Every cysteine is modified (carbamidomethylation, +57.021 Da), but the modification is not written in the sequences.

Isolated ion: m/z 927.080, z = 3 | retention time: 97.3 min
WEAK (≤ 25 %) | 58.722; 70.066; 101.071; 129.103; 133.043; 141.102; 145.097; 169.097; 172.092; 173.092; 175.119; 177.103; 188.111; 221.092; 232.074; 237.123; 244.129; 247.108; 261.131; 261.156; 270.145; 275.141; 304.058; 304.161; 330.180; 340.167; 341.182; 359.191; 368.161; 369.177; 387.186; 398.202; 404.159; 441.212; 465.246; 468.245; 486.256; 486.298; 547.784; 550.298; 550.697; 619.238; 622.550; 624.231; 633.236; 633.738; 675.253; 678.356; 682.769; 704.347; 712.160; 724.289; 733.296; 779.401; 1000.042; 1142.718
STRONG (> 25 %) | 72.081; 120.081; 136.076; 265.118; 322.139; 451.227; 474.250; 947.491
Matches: {"TAACCSDHQSFVTYGFPATQVFER": 0.99}
Chemical formula: C121H175N33O39S2
Cleavages seen: 14 of 23
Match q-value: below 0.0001
Observed mass: 2778.218 Da
Identified fragments: F immonium (120.081), y8^2 (474.250), Y immonium (136.076), V immonium (72.081), int TYG (322.139), y8 (947.491), int TY (265.118), y3 (451.227), y1 (175.119), b2 (173.092), P immonium (70.066), y9^2 (547.784), y4 (550.298), a2 (145.097), int TY-CO (237.123), int PA (169.097), int YG (221.092), y8-H2O^2 (465.246), y5 (678.356), b10-H2O^2 (550.697), C(cam) immonium (133.043), b13^2 (733.296), b11-H2O^2 (624.231), b13-H2O^2 (724.289), y2 (304.161), b3 (244.129), b12^2 (682.769), y6 (779.401), b11^2 isotope (633.738), int PATQ (398.202), b11^2 (633.236), int PA-CO (141.102), b4 (404.159), Q immonium (101.071), int YGF (368.161), int PAT (270.145), int AC (232.074), int TY-H2O (247.108)

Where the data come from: Sample species: Cryptococcus neoformans VNI. Sample details: strain: clinical isolate 2807 (VNI); material: cytoplasmic protein extract of yeast cells; medium: minimal medium. Enzyme used for proteolysis: trypsin. Instrument: Q Exactive HF.